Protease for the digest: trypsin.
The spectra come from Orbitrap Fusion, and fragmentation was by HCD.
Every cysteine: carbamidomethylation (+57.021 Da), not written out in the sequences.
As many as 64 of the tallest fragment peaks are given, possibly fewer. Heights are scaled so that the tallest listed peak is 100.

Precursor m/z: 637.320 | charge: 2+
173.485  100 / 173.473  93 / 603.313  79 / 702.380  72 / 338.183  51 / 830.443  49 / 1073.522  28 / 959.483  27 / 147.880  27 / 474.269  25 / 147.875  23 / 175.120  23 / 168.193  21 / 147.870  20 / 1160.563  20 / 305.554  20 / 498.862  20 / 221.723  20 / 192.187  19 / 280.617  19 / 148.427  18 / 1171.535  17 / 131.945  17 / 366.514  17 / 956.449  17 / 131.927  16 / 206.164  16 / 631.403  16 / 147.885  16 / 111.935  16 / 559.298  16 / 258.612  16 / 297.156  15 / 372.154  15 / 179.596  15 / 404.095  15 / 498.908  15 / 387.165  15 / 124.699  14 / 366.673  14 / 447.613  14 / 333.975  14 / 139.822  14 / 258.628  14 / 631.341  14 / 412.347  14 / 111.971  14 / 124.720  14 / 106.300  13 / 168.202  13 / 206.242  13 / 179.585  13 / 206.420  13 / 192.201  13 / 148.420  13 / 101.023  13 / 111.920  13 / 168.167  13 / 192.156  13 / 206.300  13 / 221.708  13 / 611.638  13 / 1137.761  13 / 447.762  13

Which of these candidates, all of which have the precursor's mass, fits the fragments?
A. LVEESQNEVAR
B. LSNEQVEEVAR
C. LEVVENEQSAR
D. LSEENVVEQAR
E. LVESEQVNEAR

B

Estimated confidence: high, 99%
Assigned peaks: 175.120 (y1) | 474.269 (y4) | 603.313 (y5) | 702.380 (y6) | 830.443 (y7) | 959.483 (y8) | 1073.522 (y9) | 1160.563 (y10) | 297.156 (b3-H2O) | 372.154 (int(NEQ))